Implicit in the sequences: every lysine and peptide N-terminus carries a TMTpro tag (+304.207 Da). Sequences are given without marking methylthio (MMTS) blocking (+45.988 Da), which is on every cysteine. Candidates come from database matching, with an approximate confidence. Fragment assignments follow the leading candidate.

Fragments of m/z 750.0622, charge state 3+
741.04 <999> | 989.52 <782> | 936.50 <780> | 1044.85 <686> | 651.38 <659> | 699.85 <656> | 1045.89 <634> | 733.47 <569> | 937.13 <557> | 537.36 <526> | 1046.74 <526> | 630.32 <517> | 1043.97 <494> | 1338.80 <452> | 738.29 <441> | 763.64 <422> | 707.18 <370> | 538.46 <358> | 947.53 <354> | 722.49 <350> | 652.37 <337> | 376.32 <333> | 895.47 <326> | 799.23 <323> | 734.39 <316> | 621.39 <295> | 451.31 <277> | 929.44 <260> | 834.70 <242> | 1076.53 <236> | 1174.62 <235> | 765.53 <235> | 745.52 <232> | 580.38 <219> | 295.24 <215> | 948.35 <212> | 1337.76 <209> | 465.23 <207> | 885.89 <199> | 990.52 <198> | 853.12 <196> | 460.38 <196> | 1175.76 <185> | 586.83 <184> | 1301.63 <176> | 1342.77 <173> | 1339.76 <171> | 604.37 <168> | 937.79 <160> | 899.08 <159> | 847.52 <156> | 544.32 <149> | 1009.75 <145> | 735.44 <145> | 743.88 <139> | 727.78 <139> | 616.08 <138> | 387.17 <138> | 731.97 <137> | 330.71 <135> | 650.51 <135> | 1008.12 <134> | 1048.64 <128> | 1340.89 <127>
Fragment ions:
460.38 → y4
989.52 → y9
1076.53 → y10 +S
1301.63 → y12 +PQ
651.38 → y12^2
738.29 → y14^2 +SS
899.08 → y17^2 +HAL
295.24 → b2^2 +FH
330.71 → b3^2 +A
387.17 → b4^2 +L
947.53 → b6 +SS
586.83 → b8^2 +PQ
630.32 → b9^2 +S
544.32 → y5-NH3
929.44 → b6-H2O
621.39 → b9-H2O^2
745.52 → y7 or a4
948.35 → b6 M+1
990.52 → y9 M+1
Candidates:
- FHALSSPQSPFPSTPTSR (prob. 0.99)
Mods: only the fixed ones
Elemental formula: C95[13C]7H155N25[15N]2O30
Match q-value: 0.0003
From protein: Signal-induced proliferation-associated 1-like protein 1 (SIPA1L1, O43166)
Residues: 1560-1577

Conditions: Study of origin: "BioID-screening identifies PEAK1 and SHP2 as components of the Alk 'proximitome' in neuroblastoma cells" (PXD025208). The sample comes from Homo sapiens. Experimental condition: strain: neuroblastoma cell line expressing inducible ALK-BirA*; material: cells; extract: streptavidin pull-down of biotinylated proteins. enzyme=trypsin. The instrument in this experiment was Orbitrap Fusion Lumos; ions were fragmented by CID. Fragment tolerance: 0.5 m/z.